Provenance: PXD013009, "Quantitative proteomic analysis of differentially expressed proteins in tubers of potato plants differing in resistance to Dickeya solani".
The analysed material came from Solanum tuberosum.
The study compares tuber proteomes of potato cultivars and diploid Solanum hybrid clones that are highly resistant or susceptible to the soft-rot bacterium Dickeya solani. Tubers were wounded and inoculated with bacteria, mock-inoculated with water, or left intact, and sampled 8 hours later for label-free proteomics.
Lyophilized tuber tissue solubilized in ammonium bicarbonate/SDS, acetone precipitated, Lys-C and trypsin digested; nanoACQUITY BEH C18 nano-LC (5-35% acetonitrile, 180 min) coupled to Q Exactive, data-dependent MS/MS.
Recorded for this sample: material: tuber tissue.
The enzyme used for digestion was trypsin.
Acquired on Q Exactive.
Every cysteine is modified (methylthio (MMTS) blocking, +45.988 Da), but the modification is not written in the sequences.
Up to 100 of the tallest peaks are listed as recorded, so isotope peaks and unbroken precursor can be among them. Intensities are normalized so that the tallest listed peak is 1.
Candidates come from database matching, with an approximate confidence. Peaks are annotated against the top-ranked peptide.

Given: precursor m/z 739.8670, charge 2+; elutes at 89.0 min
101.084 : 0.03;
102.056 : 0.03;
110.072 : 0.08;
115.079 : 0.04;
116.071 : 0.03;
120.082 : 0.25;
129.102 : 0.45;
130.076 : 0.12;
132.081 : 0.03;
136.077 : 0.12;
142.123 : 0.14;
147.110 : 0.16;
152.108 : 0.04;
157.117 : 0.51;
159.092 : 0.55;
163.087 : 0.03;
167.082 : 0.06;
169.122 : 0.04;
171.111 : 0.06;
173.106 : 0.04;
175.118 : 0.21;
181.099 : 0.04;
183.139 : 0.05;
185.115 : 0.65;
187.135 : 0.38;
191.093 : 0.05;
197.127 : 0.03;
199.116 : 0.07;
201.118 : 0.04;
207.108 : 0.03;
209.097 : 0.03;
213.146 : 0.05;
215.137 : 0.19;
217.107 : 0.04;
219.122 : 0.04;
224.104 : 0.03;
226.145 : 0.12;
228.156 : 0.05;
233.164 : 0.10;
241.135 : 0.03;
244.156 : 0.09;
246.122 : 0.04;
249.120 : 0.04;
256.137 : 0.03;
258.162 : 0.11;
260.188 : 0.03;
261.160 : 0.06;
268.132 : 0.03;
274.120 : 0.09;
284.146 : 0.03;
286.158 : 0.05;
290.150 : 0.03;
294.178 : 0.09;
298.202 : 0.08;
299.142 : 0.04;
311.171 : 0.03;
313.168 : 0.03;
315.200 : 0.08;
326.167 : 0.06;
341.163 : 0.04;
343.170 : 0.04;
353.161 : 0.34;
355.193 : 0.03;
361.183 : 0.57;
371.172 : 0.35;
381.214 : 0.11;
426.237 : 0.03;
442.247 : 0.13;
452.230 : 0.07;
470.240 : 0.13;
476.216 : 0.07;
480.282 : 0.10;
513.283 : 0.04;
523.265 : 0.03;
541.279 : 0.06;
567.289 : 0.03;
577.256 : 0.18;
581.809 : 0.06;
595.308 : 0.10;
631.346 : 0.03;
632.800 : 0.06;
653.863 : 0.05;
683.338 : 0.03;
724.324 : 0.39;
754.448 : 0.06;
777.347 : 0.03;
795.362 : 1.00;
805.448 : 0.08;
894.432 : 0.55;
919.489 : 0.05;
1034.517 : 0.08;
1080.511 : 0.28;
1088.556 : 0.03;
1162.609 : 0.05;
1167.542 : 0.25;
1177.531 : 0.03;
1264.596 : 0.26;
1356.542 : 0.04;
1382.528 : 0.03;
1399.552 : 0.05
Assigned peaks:
175.12 y1 +R
361.18 y3 +GE
577.26 y5 +TD
724.32 y6 +F
795.36 y7 +A
894.43 y8 +V
1080.51 y9 +W
1167.54 y10 +S
1264.60 y11 +P
632.80 y11^2
215.14 b2 +IT
343.17 y3-H2O
777.35 y7-H2O
197.13 b2-H2O
294.18 b3-H2O
381.21 b4-H2O
567.29 b5-H2O
246.12 internal SW-CO
274.12 internal SW
353.16 internal PSW-H2O
371.17 internal PSW
470.24 internal PSWV
541.28 internal PSWVA
102.06 E immonium
120.08 F immonium
159.09 W immonium
Putative peptide: ITPSWVAFTDGER
Assignment confidence: very strong, 99%
Formula: C67H99N17O21 | Matched intensity: 51% | Bond coverage: 9 of 12 | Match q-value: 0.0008 | Neutral mass: 1477.719 Da | Order not fixed by the main ion series: I1-T2, T9-D10, G11-E12